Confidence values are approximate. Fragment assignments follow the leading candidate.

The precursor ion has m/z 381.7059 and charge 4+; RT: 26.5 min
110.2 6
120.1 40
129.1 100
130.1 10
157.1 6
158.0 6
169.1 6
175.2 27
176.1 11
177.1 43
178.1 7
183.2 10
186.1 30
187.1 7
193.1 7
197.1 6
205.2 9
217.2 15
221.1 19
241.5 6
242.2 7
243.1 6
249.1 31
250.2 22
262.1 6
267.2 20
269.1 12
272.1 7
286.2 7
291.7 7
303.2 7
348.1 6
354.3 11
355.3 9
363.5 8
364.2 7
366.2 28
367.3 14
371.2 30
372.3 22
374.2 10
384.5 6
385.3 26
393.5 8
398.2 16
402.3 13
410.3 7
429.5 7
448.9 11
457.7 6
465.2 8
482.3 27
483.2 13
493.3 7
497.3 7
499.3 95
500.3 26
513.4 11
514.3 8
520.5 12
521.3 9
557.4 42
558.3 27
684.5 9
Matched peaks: 110.2 is Imm-H | 249.1 is b4 2+ | 272.1 is y2-NH3 | 348.1 is b3-H2O | 366.2 is b3 | 393.5 is y7 2+ | 402.3 is y3 | 457.7 is y8 2+ | 482.3 is y4-NH3 | 497.3 is b4 | 499.3 is y4 | 500.3 is y4 isotope | 513.4 is b9 2+ | 684.5 is y6
Peptide: VEHMLETGKPLRN
Match probability: 99%
Lower-ranked matches: nothing close
Theoretical neutral mass: 1522.7926 Da | Precursor error: +1.2 ppm | Intensity explained: 27% | Cleavages seen: 7 of 12 | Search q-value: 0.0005 | Measured neutral mass: 1522.794 Da | Order not fixed by the main ion series: V1-H3, G8-K9, L11-N13

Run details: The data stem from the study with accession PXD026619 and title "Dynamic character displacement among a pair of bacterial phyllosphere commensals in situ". Species in the dataset: Rhizobium sp. Leaf68 and Sphingomonas sp. Leaf257. Digestion was done with trypsin. Instrument: Orbitrap Fusion, HCD. Low-resolution MS/MS; allow 0.5 m/z on fragment masses.